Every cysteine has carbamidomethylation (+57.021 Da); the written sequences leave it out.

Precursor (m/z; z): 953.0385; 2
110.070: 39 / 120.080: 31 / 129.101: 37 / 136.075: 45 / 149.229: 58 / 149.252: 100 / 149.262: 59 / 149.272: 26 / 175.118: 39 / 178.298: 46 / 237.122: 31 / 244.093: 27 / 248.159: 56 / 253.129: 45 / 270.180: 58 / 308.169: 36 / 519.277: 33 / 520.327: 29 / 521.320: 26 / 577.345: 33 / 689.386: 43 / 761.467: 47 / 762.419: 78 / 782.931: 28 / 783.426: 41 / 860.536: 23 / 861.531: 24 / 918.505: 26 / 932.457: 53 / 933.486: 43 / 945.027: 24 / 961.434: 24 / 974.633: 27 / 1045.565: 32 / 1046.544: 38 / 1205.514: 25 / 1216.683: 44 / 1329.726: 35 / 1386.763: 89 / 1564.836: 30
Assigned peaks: 248.159 -> y2 | 519.277 -> y5 | 689.386 -> y7 | 932.457 -> y10 | 1045.565 -> y11 | 270.180 -> b3 | 520.327 -> b5 | 577.345 -> b6 | 761.467 -> b8 | 860.536 -> b9 | 1216.683 -> b13 | 129.101 -> y1-H2O | 244.093 -> int. GAD | 308.169 -> int. IHG | 110.070 -> Imm-H
Shortlist:
1. IGVIHGLAVLGADGLGDVTK, highly likely
Calculated monoisotopic mass: 1904.0731 Da
Precursor mass error: -5.6 ppm
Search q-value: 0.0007
Precursor neutral mass: 1904.062 Da
Residues whose order the peaks leave open: I1-V3, I4-H5, L7-A8, G11-D13, G14-L15, G16-V18, T19-K20

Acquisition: The sample derives from Methanococcus maripaludis. Sample conditions: material: Strep-Tactin affinity-purified protein complexes. Cleaved with trypsin. Instrument | Orbitrap Fusion Lumos.